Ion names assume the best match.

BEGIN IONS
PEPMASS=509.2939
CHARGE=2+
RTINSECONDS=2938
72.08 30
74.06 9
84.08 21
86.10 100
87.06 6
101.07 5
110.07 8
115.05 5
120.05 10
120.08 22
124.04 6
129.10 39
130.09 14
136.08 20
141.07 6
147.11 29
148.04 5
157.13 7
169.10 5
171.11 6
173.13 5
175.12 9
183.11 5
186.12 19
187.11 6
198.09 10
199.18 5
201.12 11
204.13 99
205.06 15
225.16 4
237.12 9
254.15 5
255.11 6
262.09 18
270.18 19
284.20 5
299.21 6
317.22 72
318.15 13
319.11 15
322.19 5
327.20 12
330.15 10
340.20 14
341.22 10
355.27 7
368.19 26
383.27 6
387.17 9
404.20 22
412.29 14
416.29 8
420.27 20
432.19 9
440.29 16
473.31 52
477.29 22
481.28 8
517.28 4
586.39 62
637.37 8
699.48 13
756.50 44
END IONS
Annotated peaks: 147.11 y1; 204.13 y2; 317.22 y3; 416.29 y4; 473.31 y5; 586.39 y6; 699.48 y7; 756.50 y8; 115.05 b2; 262.09 b3; 319.11 b4; 432.19 b5; 129.10 y1-H2O; 130.09 y1-NH3; 186.12 y2-H2O; 187.11 y2-NH3; 299.21 y3-H2O; 198.09 b3-CH4SO; 255.11 b4-CH4SO; 368.19 b5-CH4SO; 481.28 b6-CH4SO; 637.37 b8-CH4SO; 87.06 a2; 404.20 a5; 477.29 prec-CH4SO^2+; 171.11 internal GL; 205.06 internal GM(ox); 270.18 internal LGV; 284.20 internal GLL; 318.15 internal M(ox)GL; 327.20 internal GVIG; 341.22 internal GLLG; 383.27 internal LLGV; 72.08 imm V; 84.08 imm K-NH3; 86.10 imm L/I
Peptide: GGM(ox)GLLGVIGK (prob. 99%)
Calculated mass: 1016.5689 Da
Observed mass: 1016.573 Da

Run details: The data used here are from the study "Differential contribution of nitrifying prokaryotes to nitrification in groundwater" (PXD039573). Sample details: material: groundwater filter biomass (0.2 µm); setting: karstic carbonate rock aquifer groundwater; extract: phenol-chloroform protein extract, in-gel tryptic digest. Peptides were generated by digestion with trypsin. For these measurements the instrument was Q Exactive HF and fragmentation was done by HCD.